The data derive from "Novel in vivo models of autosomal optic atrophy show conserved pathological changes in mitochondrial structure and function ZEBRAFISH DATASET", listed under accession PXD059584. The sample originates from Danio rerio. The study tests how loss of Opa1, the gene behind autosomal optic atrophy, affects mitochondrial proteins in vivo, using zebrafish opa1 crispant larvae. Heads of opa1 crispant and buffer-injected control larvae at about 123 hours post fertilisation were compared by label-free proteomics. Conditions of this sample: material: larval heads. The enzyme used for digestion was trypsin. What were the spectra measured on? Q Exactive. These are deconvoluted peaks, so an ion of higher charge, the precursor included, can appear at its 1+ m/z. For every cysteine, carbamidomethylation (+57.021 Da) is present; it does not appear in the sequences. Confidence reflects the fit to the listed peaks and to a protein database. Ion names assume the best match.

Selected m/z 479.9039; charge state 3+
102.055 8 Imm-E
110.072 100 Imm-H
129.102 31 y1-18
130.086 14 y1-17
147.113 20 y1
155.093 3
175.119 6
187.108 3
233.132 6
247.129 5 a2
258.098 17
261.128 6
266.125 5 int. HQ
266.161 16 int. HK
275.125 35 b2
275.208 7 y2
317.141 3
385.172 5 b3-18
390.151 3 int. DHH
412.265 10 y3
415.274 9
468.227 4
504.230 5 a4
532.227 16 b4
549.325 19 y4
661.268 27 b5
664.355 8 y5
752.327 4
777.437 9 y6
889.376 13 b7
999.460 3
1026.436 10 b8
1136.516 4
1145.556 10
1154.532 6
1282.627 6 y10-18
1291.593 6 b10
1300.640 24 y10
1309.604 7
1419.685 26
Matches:
* HHQEEIDHHKK (prob. 0.99)
Modified residues: none | Intensity explained: 77% | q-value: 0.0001 | Taxon: Danio rerio | Measured neutral mass: 1436.690 Da